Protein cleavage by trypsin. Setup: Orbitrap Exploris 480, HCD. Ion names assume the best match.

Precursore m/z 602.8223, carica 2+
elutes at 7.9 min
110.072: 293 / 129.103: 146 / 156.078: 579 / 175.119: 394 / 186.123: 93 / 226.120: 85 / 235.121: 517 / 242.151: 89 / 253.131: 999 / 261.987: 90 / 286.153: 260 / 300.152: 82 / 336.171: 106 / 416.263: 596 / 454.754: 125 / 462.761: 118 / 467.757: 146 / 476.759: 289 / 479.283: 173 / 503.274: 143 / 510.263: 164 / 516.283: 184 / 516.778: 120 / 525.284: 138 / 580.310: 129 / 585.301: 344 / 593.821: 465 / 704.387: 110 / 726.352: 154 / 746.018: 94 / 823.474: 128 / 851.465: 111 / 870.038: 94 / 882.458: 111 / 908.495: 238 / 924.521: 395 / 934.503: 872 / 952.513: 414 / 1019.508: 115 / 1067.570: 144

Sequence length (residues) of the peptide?
10 residues in total.

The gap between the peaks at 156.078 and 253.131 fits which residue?
A difference of 97.053 is observed; it matches proline (P), residue mass 97.053.

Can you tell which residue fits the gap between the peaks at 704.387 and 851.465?
The gap equals 147.078 and corresponds to phenylalanine (F), which has a residue mass of 147.068.

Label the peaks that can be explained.
253.131	y2
934.503	b8-H2O
156.078	y1
235.121	y2-H2O
593.821	precursor-H2O 2+
952.513	b8
924.521	a8
110.072	imm(H)
476.759	b8 2+
516.283	b9-H2O 2+
479.283	b4
510.263	y8 2+
726.352	y6
467.757	b8-H2O 2+
525.284	b9 2+
823.474	a7
516.778	b9-NH3 2+
1019.508	y8
851.465	b7
882.458	y7
704.387	b6
336.171	y3-H2O
186.123	b2
226.120	PQ internal

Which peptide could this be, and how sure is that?
GKHRPQFTPH
Estimated confidence: 99%
Alternative assignments: none

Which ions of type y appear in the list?
y1, y2, y6, y7 and y8.

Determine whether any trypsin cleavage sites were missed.
Uncut after K2; total 1.

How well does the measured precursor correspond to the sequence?
m/z calculated: 602.8203. Resulting error: +3.3 ppm.